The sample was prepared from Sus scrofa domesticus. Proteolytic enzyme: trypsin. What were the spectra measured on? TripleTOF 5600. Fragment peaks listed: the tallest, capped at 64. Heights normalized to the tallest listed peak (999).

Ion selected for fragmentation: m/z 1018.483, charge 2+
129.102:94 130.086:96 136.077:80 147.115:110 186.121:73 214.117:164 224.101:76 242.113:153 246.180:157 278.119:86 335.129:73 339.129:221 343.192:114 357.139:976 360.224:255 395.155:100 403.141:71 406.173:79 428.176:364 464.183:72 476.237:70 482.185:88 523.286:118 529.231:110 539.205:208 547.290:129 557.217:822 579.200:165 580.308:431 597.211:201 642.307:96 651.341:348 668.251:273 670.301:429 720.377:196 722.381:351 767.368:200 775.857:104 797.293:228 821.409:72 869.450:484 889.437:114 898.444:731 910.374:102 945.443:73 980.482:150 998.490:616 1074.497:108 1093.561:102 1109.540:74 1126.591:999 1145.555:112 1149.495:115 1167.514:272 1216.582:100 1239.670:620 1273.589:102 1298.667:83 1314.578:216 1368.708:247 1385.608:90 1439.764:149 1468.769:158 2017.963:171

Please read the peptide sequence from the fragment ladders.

The precursor is at m/z 1018.483, its charge is 2+, and its neutral mass is 2034.951 Da.

Start at 19.018 (water plus a proton) and follow the y series from the C-terminus:
y1 147.115: +128.097 = K
y2 246.180: +99.065 = V
y3 360.224: +114.044 = N
y4 523.286: +163.062 = Y
y5 580.308: +57.022 = G
y6 651.341: +71.033 = A
y7 722.381: +71.040 = A
y8 869.450: +147.069 = F
y9 998.490: +129.040 = E
y10 1126.591: +128.101 = K
y11 1239.670: +113.079 = L/I
y12 1368.708: +129.038 = E
y13 1439.764: +71.056 = A
Final y -> MH+: 596.19 = a gap, left open

The b series goes from the N-terminus, and its starting value is a proton (1.007):
b? 395.155: +394.148 = a gap, left open
b? 482.185: +87.030 = S
b? 597.211: +115.026 = D
b? 668.251: +71.040 = A
b? 797.293: +129.042 = E
b? 910.374: +113.081 = L/I
b? 1167.514: +257.140 = tentatively E + K, or R + T, order unknown
b? 1314.578: +147.064 = F
b? 1385.608: +71.030 = A

From these steps alone: <gap 394.148>SDAELKEFAAGYNVK. I and L are not distinguished.

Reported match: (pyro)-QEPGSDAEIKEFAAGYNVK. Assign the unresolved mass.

(pyro)-QEPG accounts for the 394.148 gap (calc. 394.149).
Peptide mass: 2034.953 Da (calculated).

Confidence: 0.99
Peak annotations: 147.115 = y1; 246.180 = y2; 360.224 = y3; 523.286 = y4; 580.308 = y5; 651.341 = y6; 722.381 = y7; 869.450 = y8; 998.490 = y9; 1126.591 = y10; 1239.670 = y11; 1368.708 = y12; 1439.764 = y13; 720.377 = y13++; 821.409 = y15++; 898.444 = y17++; 395.155 = b4; 482.185 = b5; 597.211 = b6; 668.251 = b7; 797.293 = b8; 910.374 = b9; 1167.514 = b11; 1314.578 = b12; 1385.608 = b13; 129.102 = y1-H2O; 130.086 = y1-NH3; 343.192 = y3-NH3; 980.482 = y9-H2O; 889.437 = y17-H2O++; 464.183 = b5-H2O; 579.200 = b6-H2O; 1149.495 = b11-H2O; 186.121 = int(NV-CO); 214.117 = int(NV); 224.101 = int(PGS-H2O); 242.113 = int(PGS); 357.139 = int(PGSD); 403.141 = int(SDAE); 406.173 = int(AGYN); 428.176 = int(PGSDA); 557.217 = int(PGSDAE); 136.077 = immonium Y